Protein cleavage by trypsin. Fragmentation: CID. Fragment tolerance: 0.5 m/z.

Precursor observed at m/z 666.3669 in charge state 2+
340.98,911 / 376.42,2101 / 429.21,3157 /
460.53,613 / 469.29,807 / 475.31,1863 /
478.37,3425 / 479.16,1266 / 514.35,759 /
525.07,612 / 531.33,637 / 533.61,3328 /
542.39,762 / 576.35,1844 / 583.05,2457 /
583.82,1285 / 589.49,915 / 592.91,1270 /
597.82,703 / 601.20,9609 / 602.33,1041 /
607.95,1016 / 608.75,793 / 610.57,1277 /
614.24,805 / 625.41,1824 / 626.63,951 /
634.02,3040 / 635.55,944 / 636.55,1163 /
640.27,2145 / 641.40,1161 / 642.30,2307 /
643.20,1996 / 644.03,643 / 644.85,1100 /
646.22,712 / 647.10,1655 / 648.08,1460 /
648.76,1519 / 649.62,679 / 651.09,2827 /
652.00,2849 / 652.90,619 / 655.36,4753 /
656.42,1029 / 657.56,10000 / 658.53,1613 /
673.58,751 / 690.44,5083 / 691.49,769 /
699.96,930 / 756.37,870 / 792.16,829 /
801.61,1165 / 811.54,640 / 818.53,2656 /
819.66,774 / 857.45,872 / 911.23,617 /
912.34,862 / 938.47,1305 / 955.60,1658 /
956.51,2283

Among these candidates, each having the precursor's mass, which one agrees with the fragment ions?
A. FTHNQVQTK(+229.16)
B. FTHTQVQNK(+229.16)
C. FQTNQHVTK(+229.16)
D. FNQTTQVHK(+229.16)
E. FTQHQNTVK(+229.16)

The answer is E. Totals of matched b and y ions: 5 for A, 5 for B, 7 for C, 5 for D and 15 for E.

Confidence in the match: 99%
Explained peaks: y(1) (376.42), y(2) (475.31), y(3) (576.35), y(4) (690.44), y(5) (818.53), y(6) (955.60), y(6)²⁺ (478.37), y(7)²⁺ (542.39), y(8)²⁺ (592.91), b(4) (514.35), b(5) (642.30), b(6) (756.37), b(7) (857.45), b(7)²⁺ (429.21), b(8) (956.51), b(8)-H2O (938.47), prec-H2O²⁺ (657.56), y(4)+i (691.49), y(5)+i (819.66)